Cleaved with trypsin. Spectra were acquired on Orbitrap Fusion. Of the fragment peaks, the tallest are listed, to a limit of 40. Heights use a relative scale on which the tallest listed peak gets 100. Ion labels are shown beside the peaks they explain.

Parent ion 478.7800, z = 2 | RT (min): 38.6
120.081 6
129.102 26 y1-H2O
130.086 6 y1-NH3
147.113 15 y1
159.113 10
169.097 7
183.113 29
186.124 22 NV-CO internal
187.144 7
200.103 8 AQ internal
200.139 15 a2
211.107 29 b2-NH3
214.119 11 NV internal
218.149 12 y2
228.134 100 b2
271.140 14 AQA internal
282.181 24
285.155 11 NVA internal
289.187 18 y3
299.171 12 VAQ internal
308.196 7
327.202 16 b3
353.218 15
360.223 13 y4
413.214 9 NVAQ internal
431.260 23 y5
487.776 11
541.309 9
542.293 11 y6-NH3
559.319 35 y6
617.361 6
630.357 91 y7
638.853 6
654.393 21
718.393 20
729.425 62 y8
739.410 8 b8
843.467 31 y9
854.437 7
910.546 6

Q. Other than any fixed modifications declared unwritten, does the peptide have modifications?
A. No, nothing to report.

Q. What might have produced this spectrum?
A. LNVAQAAAAK
Conf.: 99%

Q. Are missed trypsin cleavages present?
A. Zero.

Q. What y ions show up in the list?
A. y1, y2, y3, y4, y5, y6, y7, y8 and y9.